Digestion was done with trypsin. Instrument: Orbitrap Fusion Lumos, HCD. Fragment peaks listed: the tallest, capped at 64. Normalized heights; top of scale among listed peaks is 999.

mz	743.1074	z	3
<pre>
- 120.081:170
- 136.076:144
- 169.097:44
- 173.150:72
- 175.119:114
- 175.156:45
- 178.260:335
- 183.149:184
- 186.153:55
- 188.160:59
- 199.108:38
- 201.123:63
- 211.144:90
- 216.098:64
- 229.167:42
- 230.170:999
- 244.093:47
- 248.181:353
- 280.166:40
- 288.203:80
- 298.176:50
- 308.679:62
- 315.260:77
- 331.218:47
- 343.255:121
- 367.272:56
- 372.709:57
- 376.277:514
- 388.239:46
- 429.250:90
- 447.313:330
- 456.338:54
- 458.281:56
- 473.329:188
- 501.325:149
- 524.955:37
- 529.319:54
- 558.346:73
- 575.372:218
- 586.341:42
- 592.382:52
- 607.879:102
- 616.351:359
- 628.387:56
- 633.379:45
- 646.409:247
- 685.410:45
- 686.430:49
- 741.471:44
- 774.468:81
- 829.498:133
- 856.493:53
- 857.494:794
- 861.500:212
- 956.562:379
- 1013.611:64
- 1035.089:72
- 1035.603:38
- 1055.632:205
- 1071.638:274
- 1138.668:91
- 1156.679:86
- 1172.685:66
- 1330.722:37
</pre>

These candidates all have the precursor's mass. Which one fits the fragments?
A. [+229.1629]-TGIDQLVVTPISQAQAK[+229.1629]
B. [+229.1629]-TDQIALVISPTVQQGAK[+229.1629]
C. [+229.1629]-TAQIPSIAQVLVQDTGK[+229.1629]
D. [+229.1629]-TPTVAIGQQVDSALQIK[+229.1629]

Candidate A. Matched b and y ions: 16 for A, 4 for B, 2 for C and 4 for D.

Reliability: 0.99
Fragment assignments:
tag ion: 230.17
b6: 857.49
y1: 376.28
b7: 956.56
b4: 616.35
y2: 447.31
y8: 1071.64
y4: 646.41
y3: 575.37
y6: 861.50
b8: 1055.63
a3: 473.33
internal PI-CO: 183.15
b3: 501.33
a6: 829.50
b9-H2O: 1138.67
internal PI: 211.14
b9: 1156.68
y5: 774.47
y3-NH3: 558.35
y9: 1172.69
internal SQ: 216.10
internal VT: 201.12
internal VTP: 298.18
b1: 331.22
internal DQ: 244.09
b2: 388.24
internal VTP-H2O: 280.17
internal TP: 199.11